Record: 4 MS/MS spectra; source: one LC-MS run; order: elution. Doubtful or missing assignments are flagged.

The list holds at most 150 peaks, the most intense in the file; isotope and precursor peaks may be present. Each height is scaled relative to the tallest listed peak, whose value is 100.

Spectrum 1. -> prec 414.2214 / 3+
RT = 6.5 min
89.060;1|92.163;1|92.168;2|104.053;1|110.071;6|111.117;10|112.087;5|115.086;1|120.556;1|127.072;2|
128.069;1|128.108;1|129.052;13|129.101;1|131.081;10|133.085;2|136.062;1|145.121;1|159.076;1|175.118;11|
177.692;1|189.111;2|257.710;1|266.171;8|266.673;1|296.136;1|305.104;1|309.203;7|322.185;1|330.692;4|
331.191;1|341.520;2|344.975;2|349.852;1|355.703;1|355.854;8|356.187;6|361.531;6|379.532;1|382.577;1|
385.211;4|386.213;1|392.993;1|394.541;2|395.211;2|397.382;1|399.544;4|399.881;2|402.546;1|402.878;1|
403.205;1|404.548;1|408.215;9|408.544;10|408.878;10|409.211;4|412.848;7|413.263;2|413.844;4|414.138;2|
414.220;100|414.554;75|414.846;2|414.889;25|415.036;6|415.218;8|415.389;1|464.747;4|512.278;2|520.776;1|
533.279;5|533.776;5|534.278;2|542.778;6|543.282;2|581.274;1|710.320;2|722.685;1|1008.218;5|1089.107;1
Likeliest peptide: SAHREETVRR
Estimated confidence: 75%
Precursor neutral mass: 1239.642 Da
Peak annotations: 110.071 [immonium H], 112.087 [immonium R-NH3], 131.081 [a2], 159.076 [b2], 175.118 [y1], 266.171 [y4 2+], 266.673 [y4 2+ isotope], 296.136 [b3], 330.692 [y5 2+], 331.191 [y5 2+ isotope], 361.531 [y8 3+], 385.211 [y9 3+], 395.211 [y6 2+], 408.215 [p-H2O 3+], 408.544 [p-NH3 3+], 408.878 [p-NH3 3+ isotope], 409.211 [p-NH3 3+ 2nd isotope], 414.220 [p 3+], 414.554 [p 3+ isotope], 414.889 [p 3+ 2nd isotope], 464.747 [y7-NH3 2+], 533.279 [y8-NH3 2+], 533.776 [y8-NH3 2+ isotope], 534.278 [y8-NH3 2+ 2nd isotope], 581.274 [b5], 710.320 [b6]

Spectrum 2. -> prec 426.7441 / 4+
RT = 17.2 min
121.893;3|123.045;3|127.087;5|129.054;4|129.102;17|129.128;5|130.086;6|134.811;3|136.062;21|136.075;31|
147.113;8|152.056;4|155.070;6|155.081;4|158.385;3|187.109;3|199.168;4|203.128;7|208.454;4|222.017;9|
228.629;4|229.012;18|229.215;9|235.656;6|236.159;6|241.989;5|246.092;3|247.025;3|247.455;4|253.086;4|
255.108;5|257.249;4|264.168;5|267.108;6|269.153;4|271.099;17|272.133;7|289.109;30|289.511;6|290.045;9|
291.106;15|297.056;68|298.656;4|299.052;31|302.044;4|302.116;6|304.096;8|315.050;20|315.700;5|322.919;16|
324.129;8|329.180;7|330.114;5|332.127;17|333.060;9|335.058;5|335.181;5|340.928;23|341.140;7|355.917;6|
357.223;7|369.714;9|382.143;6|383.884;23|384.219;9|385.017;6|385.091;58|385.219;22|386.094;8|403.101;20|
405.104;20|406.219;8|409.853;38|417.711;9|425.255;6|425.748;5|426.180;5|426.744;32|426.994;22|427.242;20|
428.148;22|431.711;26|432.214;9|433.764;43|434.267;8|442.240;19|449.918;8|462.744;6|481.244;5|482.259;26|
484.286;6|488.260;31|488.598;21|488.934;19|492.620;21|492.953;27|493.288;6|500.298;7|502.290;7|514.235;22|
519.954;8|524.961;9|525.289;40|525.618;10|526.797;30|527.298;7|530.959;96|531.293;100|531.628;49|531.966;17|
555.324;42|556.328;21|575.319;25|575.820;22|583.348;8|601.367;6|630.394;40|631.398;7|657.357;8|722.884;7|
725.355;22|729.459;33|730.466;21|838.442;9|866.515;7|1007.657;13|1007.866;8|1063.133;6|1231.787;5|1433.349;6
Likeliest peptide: LDRLGPGEHVVRLDK
Estimated confidence: 95%
Modifications: none
Precursor error: -0.3 ppm
Source protein: Endoglucanase E (CCNA_02538, A0A0H3CAX0)
Organism: Caulobacter vibrioides
Precursor neutral mass: 1702.947 Da
Peak annotations: 129.102 [y1-H2O], 130.086 [y1-NH3], 147.113 [y1], 289.511 [y7 3+], 315.700 [y5 2+], 324.129 [int GEH], 357.223 [a3], 369.714 [y13 4+], 383.884 [y10 3+], 384.219 [y10 3+ isotope], 385.219 [b3], 426.744 [p 4+], 426.994 [p 4+ isotope], 427.242 [p 4+ 2nd isotope], 433.764 [y7 2+], 434.267 [y7 2+ isotope], 442.240 [int DRLG], 484.286 [int VRLD], 492.620 [y13 3+], 492.953 [y13 3+ isotope], 493.288 [y13 3+ 2nd isotope], 519.954 [b14 3+], 526.797 [y9 2+], 527.298 [y9 2+ isotope], 530.959 [y14 3+], 531.293 [y14 3+ isotope], 531.628 [y14 3+ 2nd isotope], 531.966 [y14 3+ 3rd isotope], 555.324 [b5], 556.328 [b5 isotope], 575.319 [y10 2+], 575.820 [y10 2+ isotope], 630.394 [y5], 631.398 [y5 isotope], 729.459 [y6], 730.466 [y6 isotope], 838.442 [b8], 866.515 [y7]

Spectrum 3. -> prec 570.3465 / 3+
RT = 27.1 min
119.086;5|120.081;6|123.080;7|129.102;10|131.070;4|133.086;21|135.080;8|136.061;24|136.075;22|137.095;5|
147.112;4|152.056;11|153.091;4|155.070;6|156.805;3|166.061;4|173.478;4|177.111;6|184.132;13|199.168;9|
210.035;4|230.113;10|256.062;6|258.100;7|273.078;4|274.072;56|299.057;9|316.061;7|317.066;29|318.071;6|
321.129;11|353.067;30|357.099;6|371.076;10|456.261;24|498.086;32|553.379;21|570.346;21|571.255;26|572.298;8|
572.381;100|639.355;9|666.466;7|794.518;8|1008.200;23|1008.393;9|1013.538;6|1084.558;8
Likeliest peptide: RVLIALQYIHGIGQK
Estimated confidence: 75%
Precursor neutral mass: 1708.018 Da
Peak annotations: 120.081 [b2-NH3 2+], 129.102 [y1-H2O], 136.075 [immonium Y], 147.112 [y1], 553.379 [b5], 570.346 [p 3+], 639.355 [y6], 666.466 [b6], 794.518 [b7]

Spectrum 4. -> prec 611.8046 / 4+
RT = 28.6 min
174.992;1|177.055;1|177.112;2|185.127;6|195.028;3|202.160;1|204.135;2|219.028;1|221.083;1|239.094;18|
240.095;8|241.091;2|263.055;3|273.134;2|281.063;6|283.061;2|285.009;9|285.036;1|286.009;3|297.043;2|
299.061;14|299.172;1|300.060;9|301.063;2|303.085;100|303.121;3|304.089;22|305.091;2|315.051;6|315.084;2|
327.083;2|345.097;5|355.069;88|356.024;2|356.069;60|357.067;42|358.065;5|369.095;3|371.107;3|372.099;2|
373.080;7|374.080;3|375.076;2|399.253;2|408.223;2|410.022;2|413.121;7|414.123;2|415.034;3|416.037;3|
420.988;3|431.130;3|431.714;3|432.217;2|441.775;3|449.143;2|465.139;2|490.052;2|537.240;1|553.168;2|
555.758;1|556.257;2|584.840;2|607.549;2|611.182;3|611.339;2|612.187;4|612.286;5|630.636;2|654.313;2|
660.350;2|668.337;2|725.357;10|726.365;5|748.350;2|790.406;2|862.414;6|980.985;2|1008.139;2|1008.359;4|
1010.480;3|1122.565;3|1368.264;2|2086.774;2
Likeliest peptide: IANWADGHFNPVLFHGPYGFGK
Estimated confidence: 90%
Modifications: none
Precursor error: +1.3 ppm
Source protein: Chromosomal replication initiator protein DnaA (dnaA, B8GWW5)
Organism: Caulobacter vibrioides
Precursor neutral mass: 2443.189 Da
Peak annotations: 185.127 [b2], 204.135 [y2], 299.172 [b3], 408.223 [y4], 431.714 [y8 2+], 432.217 [y8 2+ isotope], 607.549 [p-NH3 4+], 668.337 [y6], 725.357 [y7], 726.365 [y7 isotope], 790.406 [y14 2+], 862.414 [y8], 1010.480 [b18-NH3 2+], 1122.565 [y10]

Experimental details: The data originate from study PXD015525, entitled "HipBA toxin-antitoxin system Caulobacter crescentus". The biological material was derived from Caulobacter vibrioides NA1000. Cells lysed by pressure disruption, TCA/acetone protein precipitation, Lys-C/trypsin digestion, SCX fractionation, Fe-IMAC phosphopeptide enrichment; nano-LC C18 reversed phase, Q Exactive data-dependent MS/MS, positive mode. Conditions of this sample: strain: NA1000; material: cells; genotype: wild type; time: exponential phase; medium: PYE; extract: SCX fraction, IMAC phosphopeptide enrichment. The digesting enzyme was trypsin. Spectra were acquired by HCD fragmentation; the instrument was Q Exactive.